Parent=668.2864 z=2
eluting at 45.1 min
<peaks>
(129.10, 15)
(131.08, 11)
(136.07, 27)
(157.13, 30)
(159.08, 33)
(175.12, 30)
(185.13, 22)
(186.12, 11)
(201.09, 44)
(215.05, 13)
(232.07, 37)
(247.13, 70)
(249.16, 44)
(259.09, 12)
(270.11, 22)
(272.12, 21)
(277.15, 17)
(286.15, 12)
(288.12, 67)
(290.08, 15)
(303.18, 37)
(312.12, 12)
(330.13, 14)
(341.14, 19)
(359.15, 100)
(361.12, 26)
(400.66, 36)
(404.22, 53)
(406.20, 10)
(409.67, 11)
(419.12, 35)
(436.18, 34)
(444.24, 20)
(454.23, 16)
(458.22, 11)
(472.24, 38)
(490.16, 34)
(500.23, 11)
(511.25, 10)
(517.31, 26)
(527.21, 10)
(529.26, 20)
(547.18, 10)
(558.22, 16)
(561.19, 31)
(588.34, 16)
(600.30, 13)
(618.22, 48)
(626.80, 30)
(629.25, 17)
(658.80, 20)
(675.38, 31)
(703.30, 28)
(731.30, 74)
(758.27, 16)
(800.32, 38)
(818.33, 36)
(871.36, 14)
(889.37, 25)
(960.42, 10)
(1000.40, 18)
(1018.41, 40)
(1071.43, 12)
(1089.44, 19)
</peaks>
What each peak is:
* 247.13 = y2 +ID
* 232.07 = b2 +AC(cam)
* 361.12 = b3 +E
* 490.16 = b4 +E
* 561.19 = b5 +A
* 618.22 = b6 +G
* 731.30 = b7 +I
* 818.33 = b8 +S
* 889.37 = b9 +A
* 1018.41 = b10 +E
* 1089.44 = b11 +A
* 500.23 = y5-H2O
* 800.32 = b8-H2O
* 871.36 = b9-H2O
* 1000.40 = b10-H2O
* 1071.43 = b11-H2O
* 703.30 = a7
* 270.11 = int(SAE-H2O)
* 272.12 = int(AEA)
* 288.12 = int(SAE)
* 312.12 = int(EEA-H2O)
* 330.13 = int(EEA)
* 359.15 = int(SAEA)
* 419.12 = int(C(cam)EE)
Possible sequences:
* AC(cam)EEAGISAEAID | 99%
Calculated mass: 1334.5660 Da
Mass error: -5.8 ppm
Share of listed intensity explained: 49%
Bond coverage: 10 of 12
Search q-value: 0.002
Neutral mass: 1334.558 Da
Residues whose order the peaks leave open: A1-C2, I12-D13

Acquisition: The proteins were cleaved with trypsin. Fragmentation: HCD; instrument: Orbitrap Fusion Lumos.